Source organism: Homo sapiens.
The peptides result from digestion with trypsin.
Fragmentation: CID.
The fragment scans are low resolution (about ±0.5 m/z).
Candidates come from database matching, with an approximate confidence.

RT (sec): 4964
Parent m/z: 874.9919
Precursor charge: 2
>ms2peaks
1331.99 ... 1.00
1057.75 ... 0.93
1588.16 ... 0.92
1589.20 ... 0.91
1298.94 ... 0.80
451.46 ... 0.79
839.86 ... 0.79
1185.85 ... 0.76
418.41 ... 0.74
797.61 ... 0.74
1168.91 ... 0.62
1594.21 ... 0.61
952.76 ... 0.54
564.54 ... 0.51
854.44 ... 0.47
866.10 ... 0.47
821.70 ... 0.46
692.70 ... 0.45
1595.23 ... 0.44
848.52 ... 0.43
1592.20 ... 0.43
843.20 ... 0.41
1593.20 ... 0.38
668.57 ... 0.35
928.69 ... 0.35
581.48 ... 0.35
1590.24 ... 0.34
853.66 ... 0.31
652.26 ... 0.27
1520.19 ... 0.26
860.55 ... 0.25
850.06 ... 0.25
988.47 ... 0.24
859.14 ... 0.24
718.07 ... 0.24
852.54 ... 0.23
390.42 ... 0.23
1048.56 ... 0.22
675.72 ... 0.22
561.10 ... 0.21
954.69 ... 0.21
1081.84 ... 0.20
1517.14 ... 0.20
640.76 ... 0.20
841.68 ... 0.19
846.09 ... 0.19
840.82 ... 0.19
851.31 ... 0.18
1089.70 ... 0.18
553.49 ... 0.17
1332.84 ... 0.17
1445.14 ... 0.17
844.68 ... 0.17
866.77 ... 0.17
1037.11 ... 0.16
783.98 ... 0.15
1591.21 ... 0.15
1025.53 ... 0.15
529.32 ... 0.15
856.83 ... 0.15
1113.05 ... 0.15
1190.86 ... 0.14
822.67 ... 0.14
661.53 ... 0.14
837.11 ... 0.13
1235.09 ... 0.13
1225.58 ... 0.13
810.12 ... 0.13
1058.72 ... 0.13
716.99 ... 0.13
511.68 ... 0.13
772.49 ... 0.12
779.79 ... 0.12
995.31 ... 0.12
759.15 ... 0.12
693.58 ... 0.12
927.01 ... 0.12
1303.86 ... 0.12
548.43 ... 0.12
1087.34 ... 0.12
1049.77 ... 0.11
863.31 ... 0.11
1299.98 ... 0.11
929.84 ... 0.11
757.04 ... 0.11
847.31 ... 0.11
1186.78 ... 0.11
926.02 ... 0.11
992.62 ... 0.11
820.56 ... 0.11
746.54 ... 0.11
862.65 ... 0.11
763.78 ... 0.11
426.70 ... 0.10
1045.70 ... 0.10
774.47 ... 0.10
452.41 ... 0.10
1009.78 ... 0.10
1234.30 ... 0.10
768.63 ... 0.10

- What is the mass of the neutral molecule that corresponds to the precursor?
  Taking the proton mass 1.00728 off the m/z and then multiplying by 2 gives 1747.969 Da.

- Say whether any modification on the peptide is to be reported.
  Yes. The peptide carries the following: a TMTpro tag on the N-terminus and a TMTpro tag on K9.

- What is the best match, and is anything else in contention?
  [+304.2071]-LYSEMEQLK[+304.2071] (confident, 99%)

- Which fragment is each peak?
  390.42 [a1] | 418.41 [b1] | 451.46 [y1] | 452.41 [y1 isotope] | 553.49 [a2] | 564.54 [y2] | 581.48 [b2] | 668.57 [b3] | 692.70 [y3] | 693.58 [y3 isotope] | 797.61 [b4] | 821.70 [y4] | 822.67 [y4 isotope] | 866.10 [precursor-H2O 2+] | 928.69 [b5] | 929.84 [b5 isotope] | 952.76 [y5] | 1057.75 [b6] | 1058.72 [b6 isotope] | 1081.84 [y6] | 1168.91 [y7] | 1185.85 [b7] | 1186.78 [b7 isotope] | 1298.94 [b8] | 1299.98 [b8 isotope] | 1331.99 [y8] | 1332.84 [y8 isotope]

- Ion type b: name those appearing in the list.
  b1, b2, b3, b4, b5, b6, b7 and b8.

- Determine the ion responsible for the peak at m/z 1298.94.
  The ion b8 gives the peak at m/z 1298.94; it corresponds to the first 8 residues (LYSEMEQL), charge 1+.

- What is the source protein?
  SHC SH2 domain-binding protein 1 (SHCBP1, Q8NEM2), residues 288 to 296.

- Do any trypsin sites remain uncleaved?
  None.